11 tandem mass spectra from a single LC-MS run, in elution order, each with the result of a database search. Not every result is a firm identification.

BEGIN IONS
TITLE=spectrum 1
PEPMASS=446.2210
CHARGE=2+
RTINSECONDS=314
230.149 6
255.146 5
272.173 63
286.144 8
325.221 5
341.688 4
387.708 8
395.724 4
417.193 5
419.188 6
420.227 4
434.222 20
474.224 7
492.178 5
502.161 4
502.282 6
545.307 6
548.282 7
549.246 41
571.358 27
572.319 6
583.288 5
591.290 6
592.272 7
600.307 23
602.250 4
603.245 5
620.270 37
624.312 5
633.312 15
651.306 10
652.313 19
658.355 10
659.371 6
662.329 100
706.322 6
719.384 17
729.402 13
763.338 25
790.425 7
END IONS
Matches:
1. KGDFGDPR - 85%
Intensity explained: 27%
Bond coverage: 4 of 7
What each peak is: y2 (272.173), y5 (591.290), y6 (706.322), y7 (763.338), b6 (620.270), y2-NH3 (255.146), b6-NH3 (603.245), a6 (592.272)

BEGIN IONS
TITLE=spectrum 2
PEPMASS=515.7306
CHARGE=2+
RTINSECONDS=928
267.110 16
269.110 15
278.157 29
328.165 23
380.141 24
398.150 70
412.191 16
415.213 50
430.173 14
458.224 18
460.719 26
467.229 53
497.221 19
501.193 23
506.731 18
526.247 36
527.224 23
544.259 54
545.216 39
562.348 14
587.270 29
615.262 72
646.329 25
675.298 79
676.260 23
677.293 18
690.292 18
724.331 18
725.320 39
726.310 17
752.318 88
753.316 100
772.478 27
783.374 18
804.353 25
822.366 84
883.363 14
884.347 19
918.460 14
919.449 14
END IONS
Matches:
1. [Gln->pyro-Glu]-QPFMEHMK - 95%
Intensity explained: 50%
Bond coverage: 6 of 7
What each peak is: y2 (278.157), y3 (415.213), y4 (544.259), y5 (675.298), y6 (822.366), b6 (753.316), b7 (884.347), y4-H2O (526.247), y4-NH3 (527.224), y6-H2O (804.353), a3 (328.165), precursor-H2O²⁺ (506.731), int. EH (267.110), int. HM (269.110), int. MEH-H2O (380.141), int. MEH (398.150)

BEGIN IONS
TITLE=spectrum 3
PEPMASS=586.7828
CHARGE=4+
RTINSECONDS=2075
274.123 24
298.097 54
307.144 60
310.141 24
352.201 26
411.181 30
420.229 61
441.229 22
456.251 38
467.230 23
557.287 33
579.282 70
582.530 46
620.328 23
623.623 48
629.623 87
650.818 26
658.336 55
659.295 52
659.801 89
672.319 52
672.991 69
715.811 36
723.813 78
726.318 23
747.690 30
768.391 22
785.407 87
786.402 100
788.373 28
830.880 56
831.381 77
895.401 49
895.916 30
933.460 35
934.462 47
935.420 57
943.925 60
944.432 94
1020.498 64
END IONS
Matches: unknown

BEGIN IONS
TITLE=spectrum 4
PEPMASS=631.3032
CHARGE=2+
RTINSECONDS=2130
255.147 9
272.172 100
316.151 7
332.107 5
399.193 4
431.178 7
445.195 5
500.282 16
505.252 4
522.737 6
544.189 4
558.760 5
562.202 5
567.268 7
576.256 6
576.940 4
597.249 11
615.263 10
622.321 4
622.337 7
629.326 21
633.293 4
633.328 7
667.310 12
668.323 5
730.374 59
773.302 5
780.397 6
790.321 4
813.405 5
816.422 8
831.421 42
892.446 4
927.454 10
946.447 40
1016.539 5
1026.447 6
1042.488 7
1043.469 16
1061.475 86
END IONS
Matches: unidentified

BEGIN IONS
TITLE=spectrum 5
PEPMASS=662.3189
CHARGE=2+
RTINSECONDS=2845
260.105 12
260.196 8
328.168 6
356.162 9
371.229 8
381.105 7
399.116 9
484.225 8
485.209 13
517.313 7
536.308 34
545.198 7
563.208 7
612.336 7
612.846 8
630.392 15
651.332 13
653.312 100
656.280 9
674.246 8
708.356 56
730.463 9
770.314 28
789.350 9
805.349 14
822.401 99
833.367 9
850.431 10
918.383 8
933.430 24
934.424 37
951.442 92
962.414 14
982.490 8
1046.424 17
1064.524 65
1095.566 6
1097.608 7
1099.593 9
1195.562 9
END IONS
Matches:
1. QMIENGDFELK - 99%
Intensity explained: 77%
Bond coverage: 8 of 10
What each peak is: y2 (260.196), y4 (536.308), y5 (651.332), y6 (708.356), y7 (822.401), y8 (951.442), y9 (1064.524), y10 (1195.562), b2 (260.105), y3-H2O (371.229), y8-H2O (933.430), y8-NH3 (934.424), b3-NH3 (356.162), b4-H2O (484.225), b4-NH3 (485.209), b7-H2O (770.314), b9-H2O (1046.424), precursor-H2O²⁺ (653.312)

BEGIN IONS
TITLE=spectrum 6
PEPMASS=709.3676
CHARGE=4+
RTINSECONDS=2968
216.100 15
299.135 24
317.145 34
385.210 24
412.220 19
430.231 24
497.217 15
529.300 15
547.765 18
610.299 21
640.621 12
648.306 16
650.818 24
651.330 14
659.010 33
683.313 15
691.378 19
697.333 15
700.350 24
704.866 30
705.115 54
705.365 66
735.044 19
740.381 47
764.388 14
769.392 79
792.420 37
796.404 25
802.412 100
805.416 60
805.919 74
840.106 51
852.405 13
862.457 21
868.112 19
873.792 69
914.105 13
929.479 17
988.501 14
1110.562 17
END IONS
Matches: none found

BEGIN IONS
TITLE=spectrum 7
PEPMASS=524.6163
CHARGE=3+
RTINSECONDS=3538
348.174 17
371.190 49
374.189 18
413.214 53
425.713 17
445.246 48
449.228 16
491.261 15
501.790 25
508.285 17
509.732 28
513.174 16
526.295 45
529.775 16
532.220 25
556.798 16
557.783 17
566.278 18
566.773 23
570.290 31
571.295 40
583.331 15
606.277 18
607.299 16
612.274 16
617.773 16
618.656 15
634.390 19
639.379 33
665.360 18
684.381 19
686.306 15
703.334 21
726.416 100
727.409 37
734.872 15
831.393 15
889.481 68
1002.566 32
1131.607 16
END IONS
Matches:
1. AQIQEIYSILHEK - 95%
Intensity explained: 46%
Bond coverage: 7 of 12
What each peak is: y3 (413.214), y4 (526.295), y5 (639.379), y6 (726.416), y7 (889.481), y7²⁺ (445.246), y8 (1002.566), y8²⁺ (501.790), y9 (1131.607), b5 (570.290), y4-H2O (508.285), b6-H2O (665.360)

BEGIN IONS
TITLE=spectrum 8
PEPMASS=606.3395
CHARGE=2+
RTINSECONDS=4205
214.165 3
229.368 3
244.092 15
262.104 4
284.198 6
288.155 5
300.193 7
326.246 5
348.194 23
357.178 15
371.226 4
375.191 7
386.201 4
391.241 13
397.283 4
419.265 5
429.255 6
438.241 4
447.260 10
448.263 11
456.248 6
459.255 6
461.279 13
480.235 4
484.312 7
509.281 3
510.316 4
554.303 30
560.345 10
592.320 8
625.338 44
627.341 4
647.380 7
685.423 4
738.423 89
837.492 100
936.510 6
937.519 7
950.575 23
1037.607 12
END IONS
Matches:
1. SSSIVLAYLMK - 99%
Intensity explained: 80%
Bond coverage: 7 of 10
What each peak is: y3 (391.241), y4 (554.303), y5 (625.338), y6 (738.423), y7 (837.492), y8 (950.575), y9 (1037.607), b3 (262.104), b4 (375.191), b3-H2O (244.092), b4-H2O (357.178), b5-H2O (456.248), int. VLA (284.198), int. SSI (288.155), int. SIV (300.193), int. IVL (326.246), int. LAY (348.194), int. IVLA (397.283), int. VLAY (447.260), int. LAYL (461.279)

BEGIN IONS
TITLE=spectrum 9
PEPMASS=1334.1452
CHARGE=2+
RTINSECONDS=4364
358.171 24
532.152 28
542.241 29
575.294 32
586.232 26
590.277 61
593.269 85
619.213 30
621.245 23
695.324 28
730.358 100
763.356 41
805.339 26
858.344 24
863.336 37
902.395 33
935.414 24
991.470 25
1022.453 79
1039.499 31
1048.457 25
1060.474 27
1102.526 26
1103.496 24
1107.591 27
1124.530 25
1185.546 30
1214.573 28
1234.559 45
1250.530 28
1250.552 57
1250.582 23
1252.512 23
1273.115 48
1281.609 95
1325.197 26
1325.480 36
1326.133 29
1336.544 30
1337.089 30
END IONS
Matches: none found

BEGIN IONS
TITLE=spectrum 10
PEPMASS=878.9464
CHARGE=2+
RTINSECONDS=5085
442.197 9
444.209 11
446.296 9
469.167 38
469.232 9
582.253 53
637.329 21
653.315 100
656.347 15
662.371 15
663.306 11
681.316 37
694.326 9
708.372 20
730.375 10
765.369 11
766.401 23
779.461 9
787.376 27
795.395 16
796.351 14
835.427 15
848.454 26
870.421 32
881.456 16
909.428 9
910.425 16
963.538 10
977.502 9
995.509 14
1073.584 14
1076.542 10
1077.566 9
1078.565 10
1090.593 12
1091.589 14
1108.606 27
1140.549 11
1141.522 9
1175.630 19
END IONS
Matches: unidentified

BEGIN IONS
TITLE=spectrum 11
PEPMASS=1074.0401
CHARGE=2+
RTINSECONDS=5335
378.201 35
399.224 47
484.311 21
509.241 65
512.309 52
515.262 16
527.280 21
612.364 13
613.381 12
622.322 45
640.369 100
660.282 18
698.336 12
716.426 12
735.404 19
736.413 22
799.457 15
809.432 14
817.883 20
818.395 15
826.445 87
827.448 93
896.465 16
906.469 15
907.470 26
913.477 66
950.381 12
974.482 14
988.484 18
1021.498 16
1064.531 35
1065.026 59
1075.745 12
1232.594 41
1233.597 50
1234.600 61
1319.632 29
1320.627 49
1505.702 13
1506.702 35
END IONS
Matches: no reliable match
Seems to contain ions of: GILDLQWSPNDGNLLMSSGK [z=2] - y4 (378.201), b4 (399.224), y5 (509.241), b5 (512.309), y6 (622.322), b6 (640.369), y7 (735.404), b7 (826.445), y9 (906.469), b8 (913.477), y10 (1021.498), y12 (1232.594), y13 (1319.632), y14 (1505.702)

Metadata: Organism of origin: Adineta vaga. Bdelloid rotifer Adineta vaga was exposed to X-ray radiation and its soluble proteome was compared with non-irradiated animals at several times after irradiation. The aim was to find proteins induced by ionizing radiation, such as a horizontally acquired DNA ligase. The sample: material: whole animal soluble protein extract. Digestion enzyme: trypsin. The mass spectrometer used for acquisition was timsTOF Pro.